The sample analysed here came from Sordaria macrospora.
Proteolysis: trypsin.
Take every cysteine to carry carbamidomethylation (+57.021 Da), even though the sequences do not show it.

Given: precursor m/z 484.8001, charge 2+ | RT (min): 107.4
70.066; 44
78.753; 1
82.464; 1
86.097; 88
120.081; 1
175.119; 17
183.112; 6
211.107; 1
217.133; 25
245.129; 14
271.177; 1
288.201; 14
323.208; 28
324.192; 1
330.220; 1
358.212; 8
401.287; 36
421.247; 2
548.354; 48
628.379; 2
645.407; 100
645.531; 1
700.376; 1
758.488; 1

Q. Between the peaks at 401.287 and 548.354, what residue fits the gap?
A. A gap of 147.067 fits phenylalanine (F), residue mass 147.068.

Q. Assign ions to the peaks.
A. y1 175.119 | y2 288.201 | y3 401.287 | y4 548.354 | y5 645.407 | y5++ 323.208 | y6 758.488 | b2 211.107 | b3 324.192 | b4 421.247 | y2-NH3 271.177 | y5-NH3 628.379 | a2 183.112 | internal PF-CO 217.133 | internal PF 245.129 | internal LPF 358.212 | imm P 70.066 | imm L/I 86.097 | imm F 120.081

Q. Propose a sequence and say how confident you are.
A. (-17.03)-QVLPFLLR
Estimated confidence: very strong